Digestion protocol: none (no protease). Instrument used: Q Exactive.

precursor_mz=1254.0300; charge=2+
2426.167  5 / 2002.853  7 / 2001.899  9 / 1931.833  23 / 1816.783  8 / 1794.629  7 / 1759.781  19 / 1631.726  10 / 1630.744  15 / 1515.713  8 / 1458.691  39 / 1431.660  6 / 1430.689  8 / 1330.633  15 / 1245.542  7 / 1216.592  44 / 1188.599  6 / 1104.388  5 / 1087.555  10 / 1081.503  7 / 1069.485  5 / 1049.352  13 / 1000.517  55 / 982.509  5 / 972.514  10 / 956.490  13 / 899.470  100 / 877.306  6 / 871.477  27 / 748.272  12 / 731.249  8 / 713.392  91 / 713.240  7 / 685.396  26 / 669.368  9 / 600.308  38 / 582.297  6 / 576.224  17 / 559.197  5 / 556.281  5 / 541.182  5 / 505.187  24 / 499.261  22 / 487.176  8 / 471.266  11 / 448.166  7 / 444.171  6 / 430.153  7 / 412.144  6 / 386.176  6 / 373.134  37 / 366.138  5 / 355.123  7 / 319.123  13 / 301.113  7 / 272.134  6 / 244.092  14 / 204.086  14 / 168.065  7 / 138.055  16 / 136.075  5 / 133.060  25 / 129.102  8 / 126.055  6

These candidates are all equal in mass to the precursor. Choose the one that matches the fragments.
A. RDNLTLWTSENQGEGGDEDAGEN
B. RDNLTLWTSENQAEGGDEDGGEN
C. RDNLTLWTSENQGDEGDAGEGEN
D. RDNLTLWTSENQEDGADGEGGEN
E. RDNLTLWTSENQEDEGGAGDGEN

Select C (RDNLTLWTSENQGDEGDAGEGEN).

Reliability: secure, 99%
Assigned peaks:
133.060	y1
319.123	y3
448.166	y4
505.187	y5
576.224	y6
748.272	y8
877.306	y9
1049.352	y11
272.134	b2
386.176	b3
499.261	b4
600.308	b5
713.392	b6
899.470	b7
1000.517	b8
1087.555	b9
1216.592	b10
1330.633	b11
1458.691	b12
1515.713	b13
1630.744	b14
1759.781	b15
1931.833	b17
2002.853	b18
244.092	y2-H2O
301.113	y3-H2O
430.153	y4-H2O
487.176	y5-H2O
559.197	y6-NH3
731.249	y8-NH3
582.297	b5-H2O
982.509	b8-H2O
471.266	a4
685.396	a6
871.477	a7
1188.599	a10
1430.689	a12
373.134	internal EGDA